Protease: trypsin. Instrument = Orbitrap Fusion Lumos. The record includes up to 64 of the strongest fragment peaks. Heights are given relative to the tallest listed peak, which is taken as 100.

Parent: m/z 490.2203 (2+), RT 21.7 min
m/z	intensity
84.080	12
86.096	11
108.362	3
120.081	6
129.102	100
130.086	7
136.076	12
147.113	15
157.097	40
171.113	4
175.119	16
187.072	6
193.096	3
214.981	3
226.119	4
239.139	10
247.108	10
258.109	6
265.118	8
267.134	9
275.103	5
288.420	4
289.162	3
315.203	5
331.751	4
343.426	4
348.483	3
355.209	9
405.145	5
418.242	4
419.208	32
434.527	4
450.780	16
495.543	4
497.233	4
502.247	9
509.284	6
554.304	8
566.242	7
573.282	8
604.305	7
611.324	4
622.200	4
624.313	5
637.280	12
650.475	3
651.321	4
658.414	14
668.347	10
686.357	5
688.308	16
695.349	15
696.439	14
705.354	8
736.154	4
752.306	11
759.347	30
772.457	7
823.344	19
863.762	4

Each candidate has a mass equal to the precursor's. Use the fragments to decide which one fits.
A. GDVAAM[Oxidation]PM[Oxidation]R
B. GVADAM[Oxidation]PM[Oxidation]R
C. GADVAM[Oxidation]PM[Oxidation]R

It's B: GVADAM[Oxidation]PM[Oxidation]R.

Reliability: almost certain
Fragment assignments: 175.119 y1; 419.208 y3; 566.242 y4; 637.280 y5; 752.306 y6; 823.344 y7; 157.097 b2; 355.209 y3-CH4SO; 502.247 y4-CH4SO; 573.282 y5-CH4SO; 688.308 y6-CH4SO; 759.347 y7-CH4SO; 497.233 b6-CH4SO; 129.102 a2; 258.109 internal ADA; 405.145 internal ADAM[Oxidation]